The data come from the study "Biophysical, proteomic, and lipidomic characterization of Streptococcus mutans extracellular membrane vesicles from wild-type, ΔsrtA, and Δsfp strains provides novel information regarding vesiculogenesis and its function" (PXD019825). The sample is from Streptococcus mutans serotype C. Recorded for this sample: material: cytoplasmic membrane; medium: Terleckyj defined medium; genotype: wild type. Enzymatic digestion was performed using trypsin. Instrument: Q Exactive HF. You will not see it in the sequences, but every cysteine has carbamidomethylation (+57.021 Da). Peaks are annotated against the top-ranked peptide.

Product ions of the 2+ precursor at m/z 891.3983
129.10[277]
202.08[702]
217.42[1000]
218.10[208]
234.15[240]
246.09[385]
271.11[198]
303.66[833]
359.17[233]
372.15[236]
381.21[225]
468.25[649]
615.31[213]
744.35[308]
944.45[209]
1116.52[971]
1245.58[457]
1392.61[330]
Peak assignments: 234.15 = y2 +SK, 381.21 = y3 +F, 468.25 = y4 +S, 615.31 = y5 +F, 744.35 = y6 +E, 1116.52 = y10, 1245.58 = y11 +E, 1392.61 = y12 +F, 202.08 = b2 +SN, 129.10 = y1-18, 271.11 = b3-18, 372.15 = b4-18
Top candidate: SNSTFEGDSIEFSFSK (almost certain, 99%)
Precursor error: +1.6 ppm
Bond coverage: 9 of 15
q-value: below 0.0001
Precursor neutral mass: 1780.782 Da